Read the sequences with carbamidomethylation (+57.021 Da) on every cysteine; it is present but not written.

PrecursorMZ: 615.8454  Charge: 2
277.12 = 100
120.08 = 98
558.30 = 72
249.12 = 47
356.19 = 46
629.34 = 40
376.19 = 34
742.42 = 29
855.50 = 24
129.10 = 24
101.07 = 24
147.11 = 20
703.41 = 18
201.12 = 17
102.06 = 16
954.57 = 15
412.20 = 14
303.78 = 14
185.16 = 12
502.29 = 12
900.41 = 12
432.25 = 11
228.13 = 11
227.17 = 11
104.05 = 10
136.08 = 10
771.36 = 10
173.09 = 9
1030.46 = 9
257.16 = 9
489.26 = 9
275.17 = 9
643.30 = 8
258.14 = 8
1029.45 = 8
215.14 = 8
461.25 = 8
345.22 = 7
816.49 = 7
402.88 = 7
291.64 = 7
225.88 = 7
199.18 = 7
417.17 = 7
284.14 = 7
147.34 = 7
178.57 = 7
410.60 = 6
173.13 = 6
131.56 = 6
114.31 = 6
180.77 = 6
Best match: FEVLIAPWQK
Probability correct: 0.99
Modifications: none; Calculated monoisotopic mass: 1229.6808 Da; Bonds covered: 8 of 9; Protein: Cathepsin L-like (LOC116308980, A0A6P8JGH4); Location: 112-121; Precursor neutral mass: 1229.676 Da
Explained peaks: 101.07 (imm(Q)), 102.06 (imm(E)), 120.08 (imm(F)), 129.10 (y1-H2O), 147.11 (y1), 199.18 (int. LI-CO), 227.17 (int. LI), 249.12 (a2), 257.16 (y2-H2O), 258.14 (y2-NH3), 275.17 (y2), 277.12 (b2), 284.14 (int. PW), 376.19 (b3), 412.20 (int. PWQ), 461.25 (y3), 489.26 (b4), 558.30 (y4), 629.34 (y5), 742.42 (y6), 855.50 (y7), 954.57 (y8)
Looks chimeric with: ERDELQEELSAISGLR (3+), giving 345.22 (y3), 432.25 (y4), 643.30 (b5), 703.41 (y7), 771.36 (b6), 816.49 (y8), 900.41 (b7), 1029.45 (b8)

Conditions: Biological source: Actinia fragacea. Experimental condition: extract: SDT buffer protein extract, trypsin digest. Protease for the digest: trypsin. Instrument: Q Exactive HF, HCD.